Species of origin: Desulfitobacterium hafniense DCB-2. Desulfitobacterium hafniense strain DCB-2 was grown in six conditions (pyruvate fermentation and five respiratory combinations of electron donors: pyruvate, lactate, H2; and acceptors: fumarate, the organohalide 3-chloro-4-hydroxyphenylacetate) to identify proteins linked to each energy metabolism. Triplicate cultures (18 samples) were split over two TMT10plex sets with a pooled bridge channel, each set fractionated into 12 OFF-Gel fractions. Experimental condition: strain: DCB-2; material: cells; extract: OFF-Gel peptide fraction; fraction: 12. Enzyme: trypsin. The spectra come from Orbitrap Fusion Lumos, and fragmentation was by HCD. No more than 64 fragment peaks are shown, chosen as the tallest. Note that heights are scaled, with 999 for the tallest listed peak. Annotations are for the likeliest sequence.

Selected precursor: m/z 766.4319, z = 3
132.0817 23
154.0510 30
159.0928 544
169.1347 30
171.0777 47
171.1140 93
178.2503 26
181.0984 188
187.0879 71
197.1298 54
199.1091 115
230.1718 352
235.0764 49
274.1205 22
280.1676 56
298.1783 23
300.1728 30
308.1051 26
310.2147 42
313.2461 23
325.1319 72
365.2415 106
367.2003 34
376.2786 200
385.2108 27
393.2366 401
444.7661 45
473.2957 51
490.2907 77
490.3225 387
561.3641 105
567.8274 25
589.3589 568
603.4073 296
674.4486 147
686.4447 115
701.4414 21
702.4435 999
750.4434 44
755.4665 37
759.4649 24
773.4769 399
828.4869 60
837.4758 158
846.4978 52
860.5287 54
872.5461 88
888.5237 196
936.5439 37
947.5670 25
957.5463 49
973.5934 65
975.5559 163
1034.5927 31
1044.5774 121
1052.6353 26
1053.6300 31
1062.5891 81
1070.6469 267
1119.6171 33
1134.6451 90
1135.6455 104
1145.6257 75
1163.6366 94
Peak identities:
| m/z | ion |
|---|---|
| 159.0928 | immonium W |
| 169.1347 | internal PV-CO |
| 171.1140 | internal TP-CO |
| 181.0984 | internal TP-H2O |
| 197.1298 | internal PV |
| 199.1091 | internal TP |
| 230.1718 | tag ion |
| 235.0764 | internal SM[Oxidation] |
| 274.1205 | internal WS |
| 280.1676 | internal PTV-H2O |
| 298.1783 | internal PTV |
| 300.1728 | internal IW |
| 310.2147 | internal PVI |
| 365.2415 | a1 |
| 376.2786 | y1 |
| 385.2108 | internal PTVS |
| 393.2366 | b1 |
| 473.2957 | y2-NH3 |
| 490.2907 | b2 |
| 490.3225 | y2 |
| 561.3641 | a3 |
| 567.8274 | y8++ |
| 589.3589 | b3 |
| 603.4073 | y3 |
| 674.4486 | a4 |
| 686.4447 | y4-CH4SO |
| 702.4435 | b4 |
| 750.4434 | y4 |
| 773.4769 | y5-CH4SO |
| 837.4758 | y5 |
| 860.5287 | a5 |
| 872.5461 | y6-CH4SO |
| 888.5237 | b5 |
| 936.5439 | y6 |
| 947.5670 | a6 |
| 957.5463 | b6-H2O |
| 973.5934 | y7-CH4SO |
| 975.5559 | b6 |
| 1034.5927 | a7 |
| 1044.5774 | b7-H2O |
| 1062.5891 | b7 |
| 1070.6469 | y8-CH4SO |
| 1134.6451 | y8 |
| 1135.6455 | a8 |
| 1145.6257 | b8-H2O |
| 1163.6366 | b8 |
First choice: [TMT6plex]-YPVIWSSTPTVSM[Oxidation]LNK[TMT6plex]
Estimated probability: 99%
PTMs: a TMT 6/10/11-plex tag on the N-terminus, oxidation on M13 and a TMT 6/10/11-plex tag on K16 | Chemical formula: C100[13C]8H171N21[15N]2O29S | Theoretical neutral mass: 2296.2543 Da | Explained intensity: 91% | Bond coverage: 14 of 15 | Protein match: Ig domain protein (Dhaf_4481, B8FWI4) | Protein positions: 434-449 | Organism: Desulfitobacterium hafniense | Order not shown by the fragments: P9-T10